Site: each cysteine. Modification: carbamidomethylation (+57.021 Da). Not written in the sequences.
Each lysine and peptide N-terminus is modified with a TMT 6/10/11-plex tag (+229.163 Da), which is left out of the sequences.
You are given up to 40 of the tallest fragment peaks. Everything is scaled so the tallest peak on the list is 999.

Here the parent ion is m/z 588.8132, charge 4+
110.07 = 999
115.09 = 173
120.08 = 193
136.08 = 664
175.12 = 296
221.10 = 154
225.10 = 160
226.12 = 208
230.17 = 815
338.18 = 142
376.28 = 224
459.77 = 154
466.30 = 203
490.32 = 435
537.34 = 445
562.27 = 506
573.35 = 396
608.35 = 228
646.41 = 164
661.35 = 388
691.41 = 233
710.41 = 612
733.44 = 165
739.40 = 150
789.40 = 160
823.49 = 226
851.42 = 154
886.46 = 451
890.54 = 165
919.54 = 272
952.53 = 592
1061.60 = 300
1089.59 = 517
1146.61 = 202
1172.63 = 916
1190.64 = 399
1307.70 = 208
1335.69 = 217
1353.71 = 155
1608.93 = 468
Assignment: TLEHLEHTYLPQVSHYR
Probability: 99%
Runners-up: none
Calculated mass: 2351.2225 Da
Precursor mass error: +0.5 ppm
Intensity explained: 68%
Bond coverage: 13 of 16
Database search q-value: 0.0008
From protein: Exocyst complex component 6B (EXOC6B, Q9Y2D4)
Protein's organism: Homo sapiens
Interpreted peaks:
m/z 110.07: imm. H
m/z 136.08: imm. Y
m/z 175.12: y1
m/z 225.10: internal SH
m/z 226.12: internal PQ
m/z 230.17: cleaved tag
m/z 338.18: y2
m/z 562.27: y4
m/z 573.35: b3
m/z 661.35: y5
m/z 710.41: b4
m/z 789.40: y6
m/z 823.49: b5
m/z 886.46: y7
m/z 952.53: b6
m/z 1061.60: a7
m/z 1089.59: b7
m/z 1172.63: b8-H2O
m/z 1190.64: b8
m/z 1335.69: b9-H2O
m/z 1353.71: b9

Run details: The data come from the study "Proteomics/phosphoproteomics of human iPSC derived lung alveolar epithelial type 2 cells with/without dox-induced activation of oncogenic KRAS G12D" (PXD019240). Material from Homo sapiens was analysed. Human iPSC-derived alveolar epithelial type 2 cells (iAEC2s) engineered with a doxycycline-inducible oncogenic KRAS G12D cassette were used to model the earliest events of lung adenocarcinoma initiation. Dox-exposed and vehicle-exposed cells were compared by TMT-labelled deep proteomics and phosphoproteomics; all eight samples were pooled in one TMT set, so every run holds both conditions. Conditions of this sample: strain: iPSC line with NKX2-1 GFP and SFTPC tdTomato reporters; material: iPSC-derived alveolar epithelial type 2 cells; genotype: doxycycline-inducible KRAS G12D in AAVS1; extract: whole proteome; tmt mix: doxycycline vs vehicle. The digest was prepared with trypsin. The experiment used Q Exactive HF-X as its mass spectrometer. Note that fragments of known charge are reported as if singly charged.